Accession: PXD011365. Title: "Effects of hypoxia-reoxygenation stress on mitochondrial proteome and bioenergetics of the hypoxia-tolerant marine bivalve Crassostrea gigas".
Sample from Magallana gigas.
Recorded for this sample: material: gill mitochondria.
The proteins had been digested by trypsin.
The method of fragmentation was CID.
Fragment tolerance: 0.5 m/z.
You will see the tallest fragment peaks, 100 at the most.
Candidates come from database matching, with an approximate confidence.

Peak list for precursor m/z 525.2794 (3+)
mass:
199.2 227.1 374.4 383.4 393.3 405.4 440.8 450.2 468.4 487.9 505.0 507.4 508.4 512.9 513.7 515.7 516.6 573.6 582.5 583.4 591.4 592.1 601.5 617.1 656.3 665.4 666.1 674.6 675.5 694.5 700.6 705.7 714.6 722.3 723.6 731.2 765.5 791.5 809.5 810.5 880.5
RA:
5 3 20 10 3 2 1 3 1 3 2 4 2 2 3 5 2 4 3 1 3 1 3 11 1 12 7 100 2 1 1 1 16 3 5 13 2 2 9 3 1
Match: LIDSHKDEKDFVK
Chance of being right: 99%
Mods: none
Elemental formula: C70H112N18O23
Theoretical neutral mass: 1572.8148 Da
Explained intensity: 76%
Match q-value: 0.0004
Protein's organism: Magallana gigas
Observed mass: 1572.816 Da
Stretches of unproven order: H5-D7, E8-D10, F11-V12
What each peak is:
199.2	a2
227.1	b2
374.4	y6-H2O^2+
383.4	y6^2+
393.3	y3
450.2	y11^3+
487.9	y12^3+
573.6	y9^2+
591.4	b10^2+
617.1	y10^2+
674.6	y11^2+
714.6	b12^2+
731.2	y12^2+
765.5	y6
791.5	b7-H2O
809.5	b7
810.5	b7 isotope